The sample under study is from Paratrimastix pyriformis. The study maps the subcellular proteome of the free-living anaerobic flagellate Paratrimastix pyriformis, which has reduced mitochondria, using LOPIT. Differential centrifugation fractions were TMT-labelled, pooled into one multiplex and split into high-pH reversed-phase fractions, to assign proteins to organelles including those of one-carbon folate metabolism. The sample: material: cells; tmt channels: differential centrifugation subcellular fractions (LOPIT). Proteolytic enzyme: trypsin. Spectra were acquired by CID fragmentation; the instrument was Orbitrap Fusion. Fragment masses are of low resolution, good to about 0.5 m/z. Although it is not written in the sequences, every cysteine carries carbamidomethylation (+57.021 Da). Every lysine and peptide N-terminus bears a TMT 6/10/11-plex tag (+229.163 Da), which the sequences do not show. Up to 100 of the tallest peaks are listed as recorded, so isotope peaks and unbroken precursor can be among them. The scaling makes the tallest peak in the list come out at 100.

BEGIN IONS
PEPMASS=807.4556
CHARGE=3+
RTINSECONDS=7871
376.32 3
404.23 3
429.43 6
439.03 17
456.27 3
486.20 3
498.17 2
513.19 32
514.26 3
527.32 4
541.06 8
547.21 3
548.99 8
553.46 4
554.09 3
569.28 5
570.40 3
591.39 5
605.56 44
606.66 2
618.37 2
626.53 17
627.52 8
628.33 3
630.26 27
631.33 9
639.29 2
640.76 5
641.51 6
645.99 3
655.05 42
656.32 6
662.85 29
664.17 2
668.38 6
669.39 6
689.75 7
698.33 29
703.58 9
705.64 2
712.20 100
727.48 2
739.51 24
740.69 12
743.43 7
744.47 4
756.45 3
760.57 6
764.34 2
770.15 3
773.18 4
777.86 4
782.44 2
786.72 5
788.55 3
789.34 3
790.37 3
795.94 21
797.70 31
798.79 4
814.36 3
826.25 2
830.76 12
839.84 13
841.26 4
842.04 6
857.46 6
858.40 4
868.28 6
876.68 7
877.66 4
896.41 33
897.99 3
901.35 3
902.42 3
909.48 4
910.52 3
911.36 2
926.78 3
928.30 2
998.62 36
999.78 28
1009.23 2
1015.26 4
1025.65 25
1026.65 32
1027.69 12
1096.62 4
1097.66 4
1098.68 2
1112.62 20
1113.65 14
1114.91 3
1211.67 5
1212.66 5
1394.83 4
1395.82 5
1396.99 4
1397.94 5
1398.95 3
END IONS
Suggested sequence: LLAVIHFGEVNPSAIPETGAR
Certainty: very high
Molecular formula: C107[13C]4H179N28[15N]O31 | Theoretical neutral mass: 2419.3426 Da | Mass error: +1.0 ppm | Intensity explained: 52% | From protein: Long chain acyl-CoA synthetase 7 (PAPYR_5786, A0ABQ8UL13) | Taxon: Paratrimastix pyriformis | Precursor neutral mass: 2419.345 Da | Specificity: one end was not made by the enzyme
Annotated peaks:
404.23	y4
630.26	y6
743.43	y7
814.36	y8
998.62	y10
1112.62	y11
1211.67	y12
456.27	b2
527.32	b3
626.53	b4
739.51	b5
876.68	b6
439.03	b6^2
605.56	b9^2
655.05	b10^2
712.20	b11^2
839.84	b14^2
896.41	b15^2
830.76	b14-H2O^2
627.52	b4 M+1
631.33	y6 M+1
740.69	b5 M+1
744.47	y7 M+1
877.66	b6 M+1
999.78	y10 M+1
1113.65	y11 M+1